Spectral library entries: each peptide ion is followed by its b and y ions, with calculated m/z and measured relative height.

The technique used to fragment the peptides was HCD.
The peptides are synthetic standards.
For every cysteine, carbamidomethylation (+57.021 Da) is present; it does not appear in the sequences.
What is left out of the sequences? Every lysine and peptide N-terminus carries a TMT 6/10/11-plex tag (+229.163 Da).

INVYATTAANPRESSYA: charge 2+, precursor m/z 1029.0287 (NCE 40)
253.118	4	y2
343.254	56	b1
457.297	100	b2
556.366	42	b3
719.429	27	b4
751.420	1	b12^2
790.466	17	b5
809.379	23	y7
891.514	8	b6
923.422	4	y8
992.561	5	b7
994.459	5	y9
1063.599	5	b8
1065.496	5	y10
1134.636	5	b9
1166.544	5	y11
1248.679	4	b10
1267.591	8	y12
1338.628	9	y13
1501.692	10	y14
1600.760	2	y15
1714.803	5	y16

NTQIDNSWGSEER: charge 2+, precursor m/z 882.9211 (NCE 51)
175.119	100	y1
304.162	45	y2
344.213	90	b1
433.204	4	y3
445.261	50	b2
520.236	4	y4
573.319	56	b3
577.258	9	y5
686.403	7	b4
763.337	5	y6
801.430	22	b5
850.369	3	y7
915.473	5	b6
964.412	5	y8
1002.505	1	b7

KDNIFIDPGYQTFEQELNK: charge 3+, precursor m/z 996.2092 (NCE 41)
294.218	2	b1^2
351.731	72	b2^2
376.276	47	y1
408.753	80	b3^2
465.295	58	b4^2
490.319	56	y2
538.829	77	b5^2
587.428	12	b1
595.371	18	b6^2
603.403	38	y3
652.884	100	b7^2
702.455	25	b2
729.922	10	b9^2
732.445	24	y4
816.498	29	b3
860.504	15	y5
929.582	19	b4
989.547	10	y6
1076.651	21	b5
1136.615	7	y7
1189.734	7	b6
1237.663	5	y8
1304.761	17	b7
1365.721	1	y9

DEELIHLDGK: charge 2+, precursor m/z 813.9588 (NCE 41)
345.197	27	b1
376.276	8	y1
399.737	2	y5^2
433.297	64	y2
474.240	30	b2
548.324	24	y3
603.282	100	b3
661.408	19	y4
716.366	74	b4
798.467	19	y5
829.450	33	b5
911.551	5	y6
966.509	9	b6
1024.635	2	y7
1079.593	2	b7
1194.620	3	b8

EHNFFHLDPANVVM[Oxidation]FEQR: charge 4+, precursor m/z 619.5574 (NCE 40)
175.119	14	y1
248.639	2	b2^2
303.178	24	y2
305.661	11	b3^2
359.213	7	b1
363.666	1	y5^2
379.195	16	b4^2
423.879	14	b8^3
432.220	8	y3
452.729	6	b5^2
456.230	1	b9^3
496.272	9	b2
521.259	35	b6^2
577.801	12	b7^2
579.289	26	y4
610.315	12	b3
635.314	100	b8^2
683.841	8	b9^2
719.359	14	b10^2
726.324	23	y5
757.383	21	b4
776.381	22	b11^2
825.392	8	y6
825.915	4	b12^2
904.451	40	b5
1038.504	1	y8
1041.510	9	b6
1154.594	4	b7
1269.621	11	b8

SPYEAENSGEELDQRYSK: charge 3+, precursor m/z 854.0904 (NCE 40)
317.202	70	b1
376.276	35	y1
391.740	3	y4^2
414.255	2	b2
455.769	100	y5^2
463.308	31	y2
513.282	2	y6^2
569.825	6	y7^2
577.318	16	b3
626.371	37	y3
634.346	10	y8^2
706.361	41	b4
727.378	4	y10^2
770.894	5	y11^2
777.398	21	b5
782.472	3	y4
827.915	8	y12^2
906.441	19	b6
910.531	32	y5
927.955	9	y14^2
992.477	6	y15^2
1020.484	10	b7
1025.558	4	y6
1074.008	2	y16^2
1107.516	4	b8
1122.535	14	y17^2
1138.642	4	y7
1164.537	3	b9
1267.684	4	y8
1293.580	4	b10
1422.622	4	b11
1453.748	6	y10
1540.781	3	y11
1650.733	4	b13

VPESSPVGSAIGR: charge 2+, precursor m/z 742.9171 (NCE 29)
175.119	3	y1
232.140	1	y2
329.239	67	b1
555.334	4	b3
560.315	2	y6
578.801	5	y12^2
642.366	2	b4
729.398	4	b5
756.436	6	y8
843.468	3	y9
925.519	2	b7
930.500	10	y10
982.541	1	b8
1059.543	2	y11
1069.573	1	b9
1140.610	4	b10
1156.596	100	y12
1310.715	2	b12

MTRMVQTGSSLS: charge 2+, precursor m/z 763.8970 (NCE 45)
106.050	7	y1
219.134	24	y2
361.211	100	b1
462.258	38	b2
488.767	31	b6^2
539.291	19	b7^2
567.802	48	b8^2
611.318	31	b9^2
618.359	31	b3
654.834	7	b10^2
749.400	14	b4
848.468	29	b5
976.527	12	b6
1134.596	5	b8